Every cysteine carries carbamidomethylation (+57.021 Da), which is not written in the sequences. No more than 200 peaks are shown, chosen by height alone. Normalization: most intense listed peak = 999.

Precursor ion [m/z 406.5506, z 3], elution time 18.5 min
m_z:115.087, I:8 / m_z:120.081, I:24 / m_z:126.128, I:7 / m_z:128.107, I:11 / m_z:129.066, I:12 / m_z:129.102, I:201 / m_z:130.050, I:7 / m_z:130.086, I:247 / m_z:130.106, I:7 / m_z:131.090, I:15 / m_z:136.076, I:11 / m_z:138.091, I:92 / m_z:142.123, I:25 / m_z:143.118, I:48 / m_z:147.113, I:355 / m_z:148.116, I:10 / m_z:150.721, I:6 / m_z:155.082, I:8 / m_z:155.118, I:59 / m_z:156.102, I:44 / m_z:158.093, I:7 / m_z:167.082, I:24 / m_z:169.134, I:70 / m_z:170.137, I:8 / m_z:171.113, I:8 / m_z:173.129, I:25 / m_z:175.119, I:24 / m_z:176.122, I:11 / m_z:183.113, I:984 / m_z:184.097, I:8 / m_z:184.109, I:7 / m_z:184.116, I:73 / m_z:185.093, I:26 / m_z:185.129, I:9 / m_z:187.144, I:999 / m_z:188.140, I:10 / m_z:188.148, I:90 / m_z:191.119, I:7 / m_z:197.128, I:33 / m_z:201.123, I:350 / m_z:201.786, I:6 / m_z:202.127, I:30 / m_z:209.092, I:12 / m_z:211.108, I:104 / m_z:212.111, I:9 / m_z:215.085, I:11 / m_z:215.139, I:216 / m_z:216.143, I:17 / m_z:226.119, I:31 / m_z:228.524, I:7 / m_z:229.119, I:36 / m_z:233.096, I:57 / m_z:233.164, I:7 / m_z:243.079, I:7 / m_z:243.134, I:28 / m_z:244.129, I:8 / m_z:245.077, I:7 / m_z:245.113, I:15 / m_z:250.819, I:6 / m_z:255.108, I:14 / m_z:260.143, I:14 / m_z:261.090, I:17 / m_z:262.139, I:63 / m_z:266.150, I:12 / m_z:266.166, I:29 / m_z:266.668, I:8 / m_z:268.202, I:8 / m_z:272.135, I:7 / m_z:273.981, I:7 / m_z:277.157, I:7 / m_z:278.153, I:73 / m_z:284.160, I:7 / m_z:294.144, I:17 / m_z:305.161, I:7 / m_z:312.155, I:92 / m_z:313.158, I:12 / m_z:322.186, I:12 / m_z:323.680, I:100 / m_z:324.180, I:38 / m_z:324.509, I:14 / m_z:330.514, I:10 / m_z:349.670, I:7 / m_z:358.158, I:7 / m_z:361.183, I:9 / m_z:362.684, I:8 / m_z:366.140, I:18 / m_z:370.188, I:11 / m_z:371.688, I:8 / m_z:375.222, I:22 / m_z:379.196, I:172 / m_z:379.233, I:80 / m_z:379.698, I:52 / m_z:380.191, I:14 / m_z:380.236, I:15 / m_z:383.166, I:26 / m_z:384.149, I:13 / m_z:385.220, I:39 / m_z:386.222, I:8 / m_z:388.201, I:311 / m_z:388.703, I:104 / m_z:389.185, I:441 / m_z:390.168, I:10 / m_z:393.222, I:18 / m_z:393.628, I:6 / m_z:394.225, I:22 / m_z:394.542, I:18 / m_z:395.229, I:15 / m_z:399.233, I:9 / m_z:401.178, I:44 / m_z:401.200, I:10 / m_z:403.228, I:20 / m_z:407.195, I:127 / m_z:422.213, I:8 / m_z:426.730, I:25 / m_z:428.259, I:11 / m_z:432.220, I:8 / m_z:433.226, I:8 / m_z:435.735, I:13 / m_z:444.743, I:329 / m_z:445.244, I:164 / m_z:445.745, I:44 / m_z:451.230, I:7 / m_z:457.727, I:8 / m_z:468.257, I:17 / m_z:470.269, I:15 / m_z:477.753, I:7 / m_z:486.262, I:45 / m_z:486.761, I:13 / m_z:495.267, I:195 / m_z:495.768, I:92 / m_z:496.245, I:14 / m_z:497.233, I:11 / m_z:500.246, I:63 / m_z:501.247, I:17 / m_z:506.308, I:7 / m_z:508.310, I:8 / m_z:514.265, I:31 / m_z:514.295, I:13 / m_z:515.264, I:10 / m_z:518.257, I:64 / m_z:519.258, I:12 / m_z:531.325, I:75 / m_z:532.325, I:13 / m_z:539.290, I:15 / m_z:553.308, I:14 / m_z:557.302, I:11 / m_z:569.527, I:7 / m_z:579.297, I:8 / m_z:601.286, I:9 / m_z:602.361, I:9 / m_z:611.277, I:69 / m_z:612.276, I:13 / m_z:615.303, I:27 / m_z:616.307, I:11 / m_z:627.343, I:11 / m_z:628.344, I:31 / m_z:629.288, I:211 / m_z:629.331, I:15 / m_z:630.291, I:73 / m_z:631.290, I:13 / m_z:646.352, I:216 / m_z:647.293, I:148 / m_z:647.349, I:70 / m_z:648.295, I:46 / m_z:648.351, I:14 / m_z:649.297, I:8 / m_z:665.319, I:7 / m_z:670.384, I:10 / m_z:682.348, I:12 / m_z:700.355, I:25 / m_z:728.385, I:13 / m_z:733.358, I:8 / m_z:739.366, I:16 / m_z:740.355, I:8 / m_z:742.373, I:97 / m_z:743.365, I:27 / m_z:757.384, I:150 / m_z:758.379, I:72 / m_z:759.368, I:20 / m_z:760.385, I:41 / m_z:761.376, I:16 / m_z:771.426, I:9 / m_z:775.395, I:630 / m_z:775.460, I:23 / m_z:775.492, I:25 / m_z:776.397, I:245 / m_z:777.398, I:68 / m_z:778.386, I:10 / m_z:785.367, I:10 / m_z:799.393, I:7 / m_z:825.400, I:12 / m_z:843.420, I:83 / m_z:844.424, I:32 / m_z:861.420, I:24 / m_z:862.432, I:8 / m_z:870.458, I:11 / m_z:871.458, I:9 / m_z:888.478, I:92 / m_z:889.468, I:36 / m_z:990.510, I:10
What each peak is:
ion	m/z
y1-H2O	129.102
y1-NH3	130.086
y1-H2O isotope	130.106
y1-NH3 isotope	131.090
y1	147.113
y1 isotope	148.116
internal-TL-CO	187.144
internal-TL-CO isotope	188.148
internal-TL-H2O	197.128
a2	201.123
a2 isotope	202.127
b2-H2O	211.108
b2-H2O isotope	212.111
internal-TL	215.139
internal-TL isotope	216.143
b2	229.119
internal-LE	243.134
y2-H2O	244.129
internal-ED	245.077
y2-NH3	245.113
y2	262.139
y4 2+	266.166
y4 2+ isotope	266.668
internal-DR	272.135
b3-H2O	312.155
b3-H2O isotope	313.158
y5 2+	323.680
y5 2+ isotope	324.180
y8 3+	330.514
internal-LED	358.158
y3	375.222
y6-H2O 2+	379.196
y6-H2O 2+ isotope	379.698
internal-EDR-H2O	383.166
internal-DRL	385.220
internal-DRL isotope	386.222
y6 2+	388.201
y6 2+ isotope	388.703
internal-EDR	401.178
b7 2+	422.213
y7-H2O 2+	435.735
y7 2+	444.743
y7 2+ isotope	445.244
y7 2+ 2nd isotope	445.745
y8-H2O 2+	486.262
y8-H2O 2+ isotope	486.761
y8 2+	495.267
y8 2+ isotope	495.768
internal-DRLD	500.246
internal-DRLD isotope	501.247
internal-LEDR	514.265
y4-NH3	514.295
internal-LEDR isotope	515.264
y4	531.325
y4 isotope	532.325
y5-H2O	628.344
y5-NH3	629.331
y5	646.352
y5 isotope	647.349
y5 2nd isotope	648.351
y6-H2O	757.384
y6	775.395
y6 isotope	776.397
y6 2nd isotope	777.398
b7	843.420
b7 isotope	844.424
y7	888.478
Possible peptides: {"EVTLEDRLDK": "very strong"}
Modifications: none; Chemical formula: C51H88N14O20; Calculated monoisotopic mass: 1216.6299 Da; Error: +0.0 ppm; Matched intensity: 60%; Cleavages seen: 8 of 9; Protein match: Complement C3 (C3, Q2UVX4); Species: Bos taurus; Residues the ladder does not order: E1-V2

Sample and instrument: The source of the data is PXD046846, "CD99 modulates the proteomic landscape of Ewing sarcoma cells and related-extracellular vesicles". The sample analysed here came from Homo sapiens. Digested with trypsin. Measurements were performed with Q Exactive as the instrument.